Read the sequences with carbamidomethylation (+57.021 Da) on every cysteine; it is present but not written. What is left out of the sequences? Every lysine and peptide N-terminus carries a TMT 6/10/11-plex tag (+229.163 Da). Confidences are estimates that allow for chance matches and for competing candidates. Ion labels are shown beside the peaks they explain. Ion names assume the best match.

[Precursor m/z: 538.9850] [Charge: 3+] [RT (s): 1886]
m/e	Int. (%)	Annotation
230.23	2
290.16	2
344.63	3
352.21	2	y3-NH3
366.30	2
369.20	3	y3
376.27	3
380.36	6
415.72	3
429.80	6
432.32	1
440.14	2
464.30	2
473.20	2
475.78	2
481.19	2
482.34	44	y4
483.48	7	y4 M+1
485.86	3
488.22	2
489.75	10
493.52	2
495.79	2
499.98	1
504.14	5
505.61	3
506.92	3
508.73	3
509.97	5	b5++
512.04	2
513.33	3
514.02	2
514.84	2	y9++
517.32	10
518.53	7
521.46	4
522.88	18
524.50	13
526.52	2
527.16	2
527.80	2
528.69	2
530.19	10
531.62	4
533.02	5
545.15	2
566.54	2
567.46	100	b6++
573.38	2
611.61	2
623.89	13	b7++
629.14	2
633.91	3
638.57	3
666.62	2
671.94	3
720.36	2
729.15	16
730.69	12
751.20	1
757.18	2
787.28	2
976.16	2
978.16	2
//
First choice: KTAVCDIPPR
Match confidence: 0.99
PTMs: only the fixed ones; Formula: C65[13C]8H125N17[15N]2O19S; Matched intensity: 45%; Backbone bonds with an ion: 4 of 9; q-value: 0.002; Measured neutral mass: 1613.933 Da; Peptide ends: one end was not made by the enzyme; Residues the ladder does not order: T2-C5, P8-R10

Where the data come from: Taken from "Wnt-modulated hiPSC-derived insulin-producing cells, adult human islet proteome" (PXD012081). Species: Homo sapiens. Sample conditions: run type: fraction series; material: hiPSC-derived pancreatic endocrine cells and adult pancreatic islets (mixed in TMT pool); extract: basic pH reversed-phase peptide fraction. Protease for the digest: trypsin. Instrument used: Orbitrap Fusion. Fragmentation used: CID. Fragment masses are of low resolution, good to about 0.5 m/z.